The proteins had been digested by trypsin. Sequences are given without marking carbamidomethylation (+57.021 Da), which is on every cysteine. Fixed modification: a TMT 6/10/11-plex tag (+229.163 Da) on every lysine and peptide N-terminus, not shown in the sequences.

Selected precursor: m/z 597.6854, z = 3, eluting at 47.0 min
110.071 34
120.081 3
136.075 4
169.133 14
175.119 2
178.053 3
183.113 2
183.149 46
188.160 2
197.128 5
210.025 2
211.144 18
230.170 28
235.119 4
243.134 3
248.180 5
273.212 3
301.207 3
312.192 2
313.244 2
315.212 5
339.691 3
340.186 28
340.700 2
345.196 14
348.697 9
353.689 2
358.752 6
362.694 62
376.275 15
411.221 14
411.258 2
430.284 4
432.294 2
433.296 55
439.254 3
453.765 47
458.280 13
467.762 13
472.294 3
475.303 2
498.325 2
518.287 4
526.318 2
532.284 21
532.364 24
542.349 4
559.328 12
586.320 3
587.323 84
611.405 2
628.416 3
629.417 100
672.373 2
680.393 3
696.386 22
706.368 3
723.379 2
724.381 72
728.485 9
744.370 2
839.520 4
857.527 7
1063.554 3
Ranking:
* DLEHPIEVPVGK, probability 0.99
Chemical formula: C76[13C]8H137N17[15N]2O23 | Share of listed intensity explained: 85% | Bond coverage: 11 of 11 | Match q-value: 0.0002 | Residues the ladder does not order: none
Assignments: 376.275 -> y1, 433.296 -> y2, 532.364 -> y3, 629.417 -> y4, 315.212 -> y4++, 728.485 -> y5, 857.527 -> y6, 345.196 -> b1, 458.280 -> b2, 587.323 -> b3, 724.381 -> b4, 362.694 -> b4++, 411.221 -> b5++, 467.762 -> b6++, 1063.554 -> b7, 532.284 -> b7++, 611.405 -> y4-H2O, 839.520 -> y6-H2O, 706.368 -> b4-H2O, 353.689 -> b4-H2O++, 430.284 -> a2, 559.328 -> a3, 696.386 -> a4, 169.133 -> int. VP-CO, 183.149 -> int. PI-CO, 197.128 -> int. VP, 211.144 -> int. PI, 235.119 -> int. HP, 243.134 -> int. LE, 340.186 -> int. PIE, 439.254 -> int. PIEV, 110.071 -> Imm-H, 230.170 -> whole tag